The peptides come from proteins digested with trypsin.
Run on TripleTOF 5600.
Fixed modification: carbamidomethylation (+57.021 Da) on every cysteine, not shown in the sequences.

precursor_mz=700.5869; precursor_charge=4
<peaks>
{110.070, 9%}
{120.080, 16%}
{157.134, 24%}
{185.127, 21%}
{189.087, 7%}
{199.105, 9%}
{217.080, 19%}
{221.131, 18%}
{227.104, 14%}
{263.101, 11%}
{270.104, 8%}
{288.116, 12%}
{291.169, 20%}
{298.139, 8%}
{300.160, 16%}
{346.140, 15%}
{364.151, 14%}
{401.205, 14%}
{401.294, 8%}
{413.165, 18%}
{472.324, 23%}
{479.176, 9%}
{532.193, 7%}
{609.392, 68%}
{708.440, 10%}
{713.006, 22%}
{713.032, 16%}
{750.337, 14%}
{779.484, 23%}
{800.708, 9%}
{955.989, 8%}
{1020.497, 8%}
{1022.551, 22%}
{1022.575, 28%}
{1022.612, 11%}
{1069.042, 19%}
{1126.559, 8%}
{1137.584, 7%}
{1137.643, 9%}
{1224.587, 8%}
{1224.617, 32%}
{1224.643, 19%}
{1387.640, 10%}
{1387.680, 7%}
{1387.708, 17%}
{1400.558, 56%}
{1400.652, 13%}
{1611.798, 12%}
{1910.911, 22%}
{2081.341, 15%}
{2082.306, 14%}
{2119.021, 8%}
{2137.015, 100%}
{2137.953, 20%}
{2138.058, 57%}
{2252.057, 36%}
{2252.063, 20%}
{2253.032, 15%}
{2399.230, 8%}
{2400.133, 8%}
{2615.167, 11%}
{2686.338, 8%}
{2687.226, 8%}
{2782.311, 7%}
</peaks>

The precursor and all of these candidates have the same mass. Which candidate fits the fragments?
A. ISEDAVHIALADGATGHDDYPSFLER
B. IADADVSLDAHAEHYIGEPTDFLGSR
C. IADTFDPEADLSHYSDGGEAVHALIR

Best fit: C
Ion types: b and y; matched: 0 for A, 3 for B and 20 for C.

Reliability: 0.99
Ion assignments:
m/z 110.07: imm. H
m/z 120.08: imm. F
m/z 157.13: a2
m/z 185.13: b2
m/z 227.10: int. PE
m/z 263.10: int. FD
m/z 298.14: int. PEA
m/z 300.16: b3
m/z 346.14: int. DTF-H2O
m/z 364.15: int. DTF
m/z 401.21: b4
m/z 401.29: y3
m/z 413.17: int. DPEA
m/z 472.32: y4
m/z 479.18: int. DTFD
m/z 609.39: y5
m/z 708.44: y6
m/z 713.01: y20^3
m/z 779.48: y7
m/z 955.99: y18^2
m/z 1020.50: y19^2
m/z 1022.58: y10
m/z 1137.58: y11
m/z 1224.64: y12
m/z 1387.71: y13
m/z 1611.80: y15
m/z 1910.91: y18
m/z 2119.02: y20-H2O
m/z 2137.02: y20
m/z 2252.06: y21
m/z 2615.17: y24